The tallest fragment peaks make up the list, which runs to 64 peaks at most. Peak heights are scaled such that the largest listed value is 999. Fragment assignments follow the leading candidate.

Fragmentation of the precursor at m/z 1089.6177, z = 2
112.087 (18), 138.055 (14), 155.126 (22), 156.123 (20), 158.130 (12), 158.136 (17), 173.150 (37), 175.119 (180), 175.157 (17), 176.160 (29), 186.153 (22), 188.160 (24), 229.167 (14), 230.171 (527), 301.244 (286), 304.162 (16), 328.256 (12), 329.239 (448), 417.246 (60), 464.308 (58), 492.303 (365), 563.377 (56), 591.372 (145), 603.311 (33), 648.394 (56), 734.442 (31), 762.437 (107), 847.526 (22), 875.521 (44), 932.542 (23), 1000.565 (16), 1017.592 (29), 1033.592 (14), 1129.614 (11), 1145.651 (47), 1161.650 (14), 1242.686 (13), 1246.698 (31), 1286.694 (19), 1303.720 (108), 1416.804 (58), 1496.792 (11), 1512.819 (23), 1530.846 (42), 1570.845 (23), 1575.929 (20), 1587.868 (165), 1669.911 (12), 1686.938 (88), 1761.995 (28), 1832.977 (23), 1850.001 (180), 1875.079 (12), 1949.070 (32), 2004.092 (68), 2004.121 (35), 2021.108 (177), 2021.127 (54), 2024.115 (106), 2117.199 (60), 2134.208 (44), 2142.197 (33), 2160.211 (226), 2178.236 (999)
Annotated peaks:
- y1, 175.119
- y2, 304.162
- y3, 417.246
- y5, 603.311
- y7, 1017.592
- y9, 1145.651
- y10, 1246.698
- y11, 1303.720
- y12, 1416.804
- y13, 1530.846
- y14, 1587.868
- y15, 1686.938
- y16, 1850.001
- b1, 329.239
- b2, 492.303
- b3, 591.372
- b4, 648.394
- b5, 762.437
- b6, 875.521
- b7, 932.542
- b8, 1033.592
- b10, 1161.650
- b12, 1575.929
- b14, 1761.995
- b15, 1875.079
- b16, 2004.121
- y7-NH3, 1000.565
- y11-NH3, 1286.694
- y14-NH3, 1570.845
- y15-NH3, 1669.911
- y16-NH3, 1832.977
- a1, 301.244
- a2, 464.308
- a3, 563.377
- a5, 734.442
- a6, 847.526
- p, 2178.236
- immonium R-NH3, 112.087
- cleaved tag, 230.171
Possible peptides:
1. [TMT6plex]-VYVGNLGTGAGK[TMT6plex]GELER (confidence 99%)
PTMs: a TMT 6/10/11-plex tag on the N-terminus and a TMT 6/10/11-plex tag on K12
Precursor error: -0.1 ppm
Matched intensity: 80%
Order taken from the database: G9-A10, G11-K12, G13-E14

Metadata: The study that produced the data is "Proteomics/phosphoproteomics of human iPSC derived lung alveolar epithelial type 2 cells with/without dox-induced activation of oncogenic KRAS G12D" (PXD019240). The sample was obtained from Homo sapiens. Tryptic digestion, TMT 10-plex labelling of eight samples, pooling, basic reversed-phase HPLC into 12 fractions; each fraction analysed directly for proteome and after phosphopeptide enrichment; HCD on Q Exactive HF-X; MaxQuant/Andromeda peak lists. The sample: strain: iPSC line with NKX2-1 GFP and SFTPC tdTomato reporters; material: iPSC-derived alveolar epithelial type 2 cells; genotype: doxycycline-inducible KRAS G12D in AAVS1; extract: whole proteome; tmt mix: doxycycline vs vehicle. Proteolytic enzyme: trypsin. MS used: Q Exactive HF-X. Where isotope peaks gave a fragment's charge, it was converted to its singly charged m/z.